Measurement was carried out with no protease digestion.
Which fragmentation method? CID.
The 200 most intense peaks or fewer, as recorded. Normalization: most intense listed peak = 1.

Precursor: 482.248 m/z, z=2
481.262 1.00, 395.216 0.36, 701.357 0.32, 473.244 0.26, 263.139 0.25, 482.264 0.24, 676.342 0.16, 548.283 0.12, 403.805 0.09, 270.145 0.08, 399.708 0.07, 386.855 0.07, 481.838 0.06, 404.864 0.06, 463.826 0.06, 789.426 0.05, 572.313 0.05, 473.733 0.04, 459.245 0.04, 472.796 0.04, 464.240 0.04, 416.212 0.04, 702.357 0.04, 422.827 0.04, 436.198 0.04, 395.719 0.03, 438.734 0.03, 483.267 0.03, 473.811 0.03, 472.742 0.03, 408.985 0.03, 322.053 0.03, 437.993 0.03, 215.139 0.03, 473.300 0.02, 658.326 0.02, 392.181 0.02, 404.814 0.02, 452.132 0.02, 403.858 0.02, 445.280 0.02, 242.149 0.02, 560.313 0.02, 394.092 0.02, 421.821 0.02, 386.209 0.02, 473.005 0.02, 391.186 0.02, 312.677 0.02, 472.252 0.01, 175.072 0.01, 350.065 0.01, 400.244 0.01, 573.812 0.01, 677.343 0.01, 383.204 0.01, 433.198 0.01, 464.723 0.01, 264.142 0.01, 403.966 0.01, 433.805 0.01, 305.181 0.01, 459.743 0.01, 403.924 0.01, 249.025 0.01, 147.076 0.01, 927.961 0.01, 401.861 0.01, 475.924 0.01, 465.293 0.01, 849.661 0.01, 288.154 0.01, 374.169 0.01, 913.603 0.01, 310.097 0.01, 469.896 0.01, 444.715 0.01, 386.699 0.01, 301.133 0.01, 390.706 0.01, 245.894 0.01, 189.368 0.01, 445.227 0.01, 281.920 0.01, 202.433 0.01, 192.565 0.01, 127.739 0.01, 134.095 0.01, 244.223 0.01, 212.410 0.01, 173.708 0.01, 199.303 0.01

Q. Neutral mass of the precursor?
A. 962.481 Da = 2 × (m/z − 1.00728).

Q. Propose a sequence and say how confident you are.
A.
- SSLQREPF, confident, 99%

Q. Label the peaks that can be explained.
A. y6++ (395.216); b6 (701.357); prec-H2O++ (473.244); y2 (263.139); y5 (676.342); y4 (548.283); b3-H2O (270.145); b7++ (399.708); y6 (789.426); b5 (572.313); prec-NH3++ (473.733); b4 (416.212); b6 iso1 (702.357); y6++ iso1 (395.719); y7++ (438.734); y5-H2O (658.326); y3 (392.181); internal LQ (242.149); y6-H2O++ (386.209); b2 (175.072); y5 iso1 (677.343); internal REP (383.204); y2 iso1 (264.142); a2 (147.076); b3 (288.154); y3-H2O (374.169); y6-NH3++ (386.699); b7-H2O++ (390.706)

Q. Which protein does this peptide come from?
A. Protein DEK (DEK, P35659), residues 71 to 78.

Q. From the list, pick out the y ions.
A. y2, y3, y4, y5, y6 and y7.

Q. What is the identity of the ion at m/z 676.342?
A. The ion observed at m/z 676.342 is y5. It represents the last 5 residues (QREPF), charge 1+.